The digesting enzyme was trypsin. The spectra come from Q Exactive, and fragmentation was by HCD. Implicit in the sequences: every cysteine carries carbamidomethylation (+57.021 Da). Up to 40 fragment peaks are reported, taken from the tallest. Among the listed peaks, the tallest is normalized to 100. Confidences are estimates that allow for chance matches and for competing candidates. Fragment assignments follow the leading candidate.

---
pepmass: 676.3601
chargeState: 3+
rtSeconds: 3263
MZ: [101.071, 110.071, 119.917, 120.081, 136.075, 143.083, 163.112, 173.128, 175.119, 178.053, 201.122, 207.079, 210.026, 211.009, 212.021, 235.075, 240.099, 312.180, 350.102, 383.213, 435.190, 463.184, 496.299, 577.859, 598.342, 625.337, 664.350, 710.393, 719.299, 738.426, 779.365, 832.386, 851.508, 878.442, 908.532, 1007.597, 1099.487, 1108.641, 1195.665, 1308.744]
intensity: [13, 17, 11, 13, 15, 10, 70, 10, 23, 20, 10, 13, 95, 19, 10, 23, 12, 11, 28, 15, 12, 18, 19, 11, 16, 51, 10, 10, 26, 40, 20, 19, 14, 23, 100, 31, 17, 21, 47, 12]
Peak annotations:
imm Q	101.071
imm H	110.071
IS-CO internal	173.128
y1	175.119
IS internal	201.122
a2	207.079
b2	235.075
y2	312.180
b3	350.102
y3	383.213
a4	435.190
b4	463.184
y4	496.299
y11^2+	598.342
y5	625.337
y13-NH3^2+	710.393
b6	719.299
y6	738.426
b7	832.386
y7	851.508
y8	908.532
y9	1007.597
y10	1108.641
y11	1195.665
y12	1308.744
Assignment: M[+15.9949]SDIQQISTVGLLELAHR [toss-up] / M[+15.9949]SDLQQISTVGLLELAHR [toss-up]
Precursor neutral mass: 2026.058 Da